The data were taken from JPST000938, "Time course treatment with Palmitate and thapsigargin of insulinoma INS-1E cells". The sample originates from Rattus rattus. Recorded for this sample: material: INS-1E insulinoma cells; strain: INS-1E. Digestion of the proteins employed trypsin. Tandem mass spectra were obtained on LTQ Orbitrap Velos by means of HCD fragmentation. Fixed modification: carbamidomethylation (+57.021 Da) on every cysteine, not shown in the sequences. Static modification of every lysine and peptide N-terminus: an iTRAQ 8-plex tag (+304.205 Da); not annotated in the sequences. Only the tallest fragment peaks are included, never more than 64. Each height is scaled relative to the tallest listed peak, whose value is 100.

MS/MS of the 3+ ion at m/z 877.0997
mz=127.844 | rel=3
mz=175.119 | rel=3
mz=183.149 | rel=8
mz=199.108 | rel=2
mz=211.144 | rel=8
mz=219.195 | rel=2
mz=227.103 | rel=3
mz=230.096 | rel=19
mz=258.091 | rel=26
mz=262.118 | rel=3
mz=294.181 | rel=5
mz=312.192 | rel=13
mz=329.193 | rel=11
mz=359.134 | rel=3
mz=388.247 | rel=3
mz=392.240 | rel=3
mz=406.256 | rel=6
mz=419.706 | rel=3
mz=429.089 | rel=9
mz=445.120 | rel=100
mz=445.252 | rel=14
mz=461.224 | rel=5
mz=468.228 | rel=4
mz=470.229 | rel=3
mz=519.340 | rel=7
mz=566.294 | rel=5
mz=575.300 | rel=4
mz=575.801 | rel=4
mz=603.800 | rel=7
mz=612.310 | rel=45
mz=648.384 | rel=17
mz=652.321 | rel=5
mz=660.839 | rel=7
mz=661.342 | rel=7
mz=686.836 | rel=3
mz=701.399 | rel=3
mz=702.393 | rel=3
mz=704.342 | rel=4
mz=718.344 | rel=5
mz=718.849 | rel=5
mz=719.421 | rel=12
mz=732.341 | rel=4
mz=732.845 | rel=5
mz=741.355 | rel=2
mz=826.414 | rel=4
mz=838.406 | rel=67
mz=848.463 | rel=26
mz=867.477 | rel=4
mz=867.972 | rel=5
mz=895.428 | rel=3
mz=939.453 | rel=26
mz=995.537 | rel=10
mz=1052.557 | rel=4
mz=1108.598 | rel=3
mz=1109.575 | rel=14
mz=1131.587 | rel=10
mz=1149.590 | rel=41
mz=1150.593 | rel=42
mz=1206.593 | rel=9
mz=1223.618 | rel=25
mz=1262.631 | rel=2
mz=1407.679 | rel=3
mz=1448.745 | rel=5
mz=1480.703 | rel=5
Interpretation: TLEAEFNNPCPLTPEPGEGPR
Conf.: 99%
Monoisotopic mass: 2628.2797 Da; Precursor error: -0.9 ppm; Intensity explained: 69%; Bond coverage: 15 of 20; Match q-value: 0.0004; Measured neutral mass: 2628.277 Da; Order taken from the database: P9-C10, P11-L12, P16-E18, G19-P20
Peak identities: y1 = 175.119, int PL-CO = 183.149, int TP = 199.108, int PL = 211.144, int PE = 227.103, int PC-CO = 230.096, int PC = 258.091, int FN = 262.118, int PLT-H2O = 294.181, int PLT = 312.192, y3 = 329.193, b1 = 406.256, y8 2+ = 419.706, y9-H2O 2+ = 461.224, int PCPL = 468.228, y9 2+ = 470.229, b2 = 519.340, y11-H2O 2+ = 566.294, y11 2+ = 575.300, y11 2+ 13C = 575.801, y6 = 612.310, b3 = 648.384, b4 = 719.421, y7 = 741.355, y8 = 838.406, b5 = 848.463, y9 = 939.453, b6 = 995.537, b7 = 1109.575, y11-H2O = 1131.587, y11 = 1149.590, y11 13C = 1150.593, b8-NH3 = 1206.593, b8 = 1223.618, b10 = 1480.703